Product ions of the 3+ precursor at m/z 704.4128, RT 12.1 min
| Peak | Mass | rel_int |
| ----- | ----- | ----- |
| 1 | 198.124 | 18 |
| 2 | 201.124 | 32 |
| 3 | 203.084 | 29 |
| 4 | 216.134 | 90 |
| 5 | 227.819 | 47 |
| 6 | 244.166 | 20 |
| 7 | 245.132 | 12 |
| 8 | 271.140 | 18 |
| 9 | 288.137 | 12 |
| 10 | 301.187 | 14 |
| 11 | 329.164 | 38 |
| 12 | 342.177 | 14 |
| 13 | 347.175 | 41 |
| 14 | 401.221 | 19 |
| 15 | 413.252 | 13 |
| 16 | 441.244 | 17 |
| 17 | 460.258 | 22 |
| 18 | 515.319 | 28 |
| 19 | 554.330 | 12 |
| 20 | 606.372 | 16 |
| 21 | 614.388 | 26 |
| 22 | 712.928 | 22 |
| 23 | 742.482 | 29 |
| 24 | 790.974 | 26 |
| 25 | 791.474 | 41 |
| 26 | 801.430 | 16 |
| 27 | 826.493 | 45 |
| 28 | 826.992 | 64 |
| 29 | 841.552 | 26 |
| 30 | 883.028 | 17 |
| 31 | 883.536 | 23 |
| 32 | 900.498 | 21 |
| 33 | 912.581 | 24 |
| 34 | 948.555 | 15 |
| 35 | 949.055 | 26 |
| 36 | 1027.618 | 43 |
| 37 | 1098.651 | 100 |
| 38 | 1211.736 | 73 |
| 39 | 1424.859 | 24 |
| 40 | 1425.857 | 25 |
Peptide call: SKMIAGVNVLADAVKVTLGPK
Chance of being right: 99%
Elemental formula: C94H167N25O27S
Calculated mass: 2110.2184 Da
Share of listed intensity explained: 89%
Backbone bonds with an ion: 16 of 20
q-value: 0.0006
Observed mass: 2110.217 Da
Residues the ladder does not order: S1-K2, G6-V7, T17-L18, P20-K21
Ion assignments: y2 244.166; y3 301.187; y5 515.319; y6 614.388; y7 742.482; y8 841.552; y9 912.581; y10 1027.618; y11 1098.651; y12 1211.736; y12++ 606.372; y14 1424.859; y14++ 712.928; y16++ 790.974; y17++ 826.493; y18++ 883.028; y19++ 948.555; b2 216.134; b3 347.175; b4 460.258; b8 801.430; b8++ 401.221; b9 900.498; b2-H2O 198.124; b3-H2O 329.164; internal VT 201.124; internal MI 245.132; internal GVN 271.140; internal AGVN 342.177; y16++ isotope 791.474; y17++ isotope 826.992; y18++ isotope 883.536; y19++ isotope 949.055; y14 isotope 1425.857

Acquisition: Digestion protease: trypsin. For these measurements the instrument was Orbitrap Exploris 240.